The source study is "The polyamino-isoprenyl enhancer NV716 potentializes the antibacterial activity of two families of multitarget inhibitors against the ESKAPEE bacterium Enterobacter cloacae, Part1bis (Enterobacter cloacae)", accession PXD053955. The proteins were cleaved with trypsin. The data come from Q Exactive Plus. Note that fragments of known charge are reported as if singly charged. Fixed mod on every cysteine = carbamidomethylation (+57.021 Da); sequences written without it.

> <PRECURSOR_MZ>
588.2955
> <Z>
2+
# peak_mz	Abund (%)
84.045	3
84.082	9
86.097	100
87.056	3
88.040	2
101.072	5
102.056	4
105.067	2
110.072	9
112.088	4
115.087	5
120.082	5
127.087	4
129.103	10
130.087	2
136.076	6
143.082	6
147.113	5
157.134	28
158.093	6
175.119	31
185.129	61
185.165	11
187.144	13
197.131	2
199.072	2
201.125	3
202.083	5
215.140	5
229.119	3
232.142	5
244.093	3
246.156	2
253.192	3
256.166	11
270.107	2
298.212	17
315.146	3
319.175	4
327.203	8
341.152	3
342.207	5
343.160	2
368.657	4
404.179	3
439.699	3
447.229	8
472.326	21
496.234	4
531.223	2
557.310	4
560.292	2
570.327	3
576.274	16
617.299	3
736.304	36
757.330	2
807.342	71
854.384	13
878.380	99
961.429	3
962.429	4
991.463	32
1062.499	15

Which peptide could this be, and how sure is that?
IAIAACEQSGR (prob. 99%)

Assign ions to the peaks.
175.119 y1 | 232.142 y2 | 319.175 y3 | 447.229 y4 | 576.274 y5 | 736.304 y6 | 368.657 y6++ | 807.342 y7 | 404.179 y7++ | 878.380 y8 | 439.699 y8++ | 991.463 y9 | 496.234 y9++ | 1062.499 y10 | 185.129 b2 | 298.212 b3 | 158.093 y1-NH3 | 157.134 a2 | 115.087 internal AA-CO | 143.082 internal AA | 256.166 internal AIA | 327.203 internal AIAA | 84.045 imm E-H2O | 86.097 imm L/I | 101.072 imm Q | 102.056 imm E | 112.088 imm R-NH3

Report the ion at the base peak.
The ion imm L/I accounts for m/z 86.097: the immonium ion of leucine or isoleucine.